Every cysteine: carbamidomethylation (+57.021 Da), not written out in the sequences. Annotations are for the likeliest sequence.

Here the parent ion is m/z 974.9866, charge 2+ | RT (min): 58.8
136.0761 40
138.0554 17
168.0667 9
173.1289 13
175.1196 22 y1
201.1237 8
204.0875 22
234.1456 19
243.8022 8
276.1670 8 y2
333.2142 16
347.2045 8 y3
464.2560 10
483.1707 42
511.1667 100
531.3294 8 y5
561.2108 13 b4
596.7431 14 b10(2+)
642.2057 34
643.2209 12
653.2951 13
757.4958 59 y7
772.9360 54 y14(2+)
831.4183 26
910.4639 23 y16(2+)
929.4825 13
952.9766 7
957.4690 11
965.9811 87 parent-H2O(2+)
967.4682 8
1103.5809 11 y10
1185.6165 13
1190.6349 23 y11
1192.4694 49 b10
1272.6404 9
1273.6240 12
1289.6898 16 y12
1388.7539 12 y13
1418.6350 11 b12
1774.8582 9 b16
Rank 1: ECDRVVSCADIIALATR
Match probability: 99%
Calculated mass: 1947.9506 Da; Mass error: +4.1 ppm; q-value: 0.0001; Measured neutral mass: 1947.959 Da

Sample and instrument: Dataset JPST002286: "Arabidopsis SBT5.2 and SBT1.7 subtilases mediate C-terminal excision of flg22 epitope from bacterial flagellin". The sample: organism: Arabidopsis thaliana; strain: Columbia; material: submerged culture medium; genotype: wild type; medium: B5 liquid medium with 1% sucrose; extract: Lys-C/trypsin digest. enzyme=trypsin. The spectra come from Q Exactive, and fragmentation was by HCD.